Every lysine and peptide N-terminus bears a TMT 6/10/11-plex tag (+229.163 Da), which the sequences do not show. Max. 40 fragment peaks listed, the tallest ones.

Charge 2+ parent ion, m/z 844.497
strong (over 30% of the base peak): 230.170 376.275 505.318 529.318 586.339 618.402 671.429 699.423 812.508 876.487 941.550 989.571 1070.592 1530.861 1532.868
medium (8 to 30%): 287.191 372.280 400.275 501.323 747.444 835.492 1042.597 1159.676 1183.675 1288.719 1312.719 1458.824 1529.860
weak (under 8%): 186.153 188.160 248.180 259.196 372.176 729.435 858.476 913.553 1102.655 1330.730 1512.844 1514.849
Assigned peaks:
- 230.17: intact tag
- 259.20: a1
- 287.19: b1
- 372.18: internal-IEE
- 372.28: a2
- 376.28: y1
- 400.28: b2
- 501.32: a3
- 505.32: y2
- 529.32: b3
- 586.34: b4
- 618.40: y3
- 671.43: a5
- 699.42: b5
- 729.44: y4-H2O
- 747.44: y4
- 812.51: b6
- 835.49: prec-H2O++
- 858.48: y5-H2O
- 876.49: y5
- 913.55: a7
- 941.55: b7
- 989.57: y6
- 1042.60: a8
- 1070.59: b8
- 1102.66: y7
- 1159.68: y8
- 1183.68: b9
- 1288.72: y9
- 1312.72: b10
Peptide call: GLEGIIEEIEK
How sure: 99%
Mods: only the fixed ones | Monoisotopic mass: 1686.9809 Da | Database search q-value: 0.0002 | Residues whose order the peaks leave open: none

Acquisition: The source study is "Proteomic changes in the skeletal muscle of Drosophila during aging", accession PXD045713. The analysed material came from Drosophila melanogaster. Proteins were proteolysed with trypsin. Data were collected with HCD fragmentation on Orbitrap Fusion.